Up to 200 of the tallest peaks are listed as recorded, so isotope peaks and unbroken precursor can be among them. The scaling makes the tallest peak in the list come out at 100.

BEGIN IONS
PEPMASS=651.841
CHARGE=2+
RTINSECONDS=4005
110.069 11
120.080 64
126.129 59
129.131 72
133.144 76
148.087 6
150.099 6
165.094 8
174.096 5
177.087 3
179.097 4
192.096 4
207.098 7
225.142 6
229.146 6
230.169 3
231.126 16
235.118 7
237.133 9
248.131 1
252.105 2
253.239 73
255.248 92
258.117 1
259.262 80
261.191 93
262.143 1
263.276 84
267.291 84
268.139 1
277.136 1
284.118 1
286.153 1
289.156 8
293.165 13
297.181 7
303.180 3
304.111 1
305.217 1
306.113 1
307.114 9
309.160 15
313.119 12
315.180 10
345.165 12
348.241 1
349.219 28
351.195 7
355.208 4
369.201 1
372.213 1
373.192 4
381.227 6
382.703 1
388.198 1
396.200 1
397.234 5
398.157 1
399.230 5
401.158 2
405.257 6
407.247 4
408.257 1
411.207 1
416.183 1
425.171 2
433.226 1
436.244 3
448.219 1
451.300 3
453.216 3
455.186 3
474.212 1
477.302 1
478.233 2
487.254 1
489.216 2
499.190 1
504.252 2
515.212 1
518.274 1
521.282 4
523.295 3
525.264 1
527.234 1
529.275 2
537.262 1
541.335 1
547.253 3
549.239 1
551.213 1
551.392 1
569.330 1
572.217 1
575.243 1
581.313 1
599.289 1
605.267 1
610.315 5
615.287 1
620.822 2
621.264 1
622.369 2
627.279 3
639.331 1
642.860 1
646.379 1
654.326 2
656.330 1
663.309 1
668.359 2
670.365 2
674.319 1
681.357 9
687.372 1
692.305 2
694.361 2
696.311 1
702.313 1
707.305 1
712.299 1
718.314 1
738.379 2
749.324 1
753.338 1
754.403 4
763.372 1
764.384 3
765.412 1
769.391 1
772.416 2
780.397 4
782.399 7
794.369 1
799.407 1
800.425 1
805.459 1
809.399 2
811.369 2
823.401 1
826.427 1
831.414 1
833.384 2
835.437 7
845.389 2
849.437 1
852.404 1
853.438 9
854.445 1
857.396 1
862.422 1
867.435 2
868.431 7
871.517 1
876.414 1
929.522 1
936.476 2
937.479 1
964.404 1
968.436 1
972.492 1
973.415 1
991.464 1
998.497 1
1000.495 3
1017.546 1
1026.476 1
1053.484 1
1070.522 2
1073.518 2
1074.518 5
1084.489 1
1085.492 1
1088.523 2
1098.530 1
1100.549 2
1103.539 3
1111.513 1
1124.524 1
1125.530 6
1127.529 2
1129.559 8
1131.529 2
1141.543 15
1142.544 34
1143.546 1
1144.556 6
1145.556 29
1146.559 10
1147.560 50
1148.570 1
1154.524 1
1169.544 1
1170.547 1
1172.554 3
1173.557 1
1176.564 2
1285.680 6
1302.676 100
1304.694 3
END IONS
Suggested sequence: (+304.21)-MSSATAFQR
Conf.: 0.75
Lower-ranked matches: none in contention
Assignments:
- immonium F, 120.080
- reporter ion, 126.129
- reporter ion, 129.131
- reporter ion, 133.144
- y2-NH3, 286.153
- y2, 303.180
- a1, 408.257
- y3-NH3, 433.226
- y4-NH3, 504.252
- y4, 521.282
- b2, 523.295
- b3, 610.315
- b4, 681.357
- a5, 754.403
- y7-NH3, 763.372
- b5-H2O, 764.384
- y7, 780.397
- b5, 782.399
- b6-H2O, 835.437
- b6, 853.438
- b6 13C, 854.445
- y8, 867.435
- b7, 1000.495
- prec, 1302.676

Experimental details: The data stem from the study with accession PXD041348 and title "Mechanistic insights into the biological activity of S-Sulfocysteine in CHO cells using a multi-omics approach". The sample comes from Cricetulus griseus. Experimental condition: run type: fraction series; strain: CHO-K1 GS; material: cells; extract: tryptic peptides, high pH reversed-phase fraction; fraction: fraction 3. Protein cleavage by trypsin. Run on timsTOF Pro.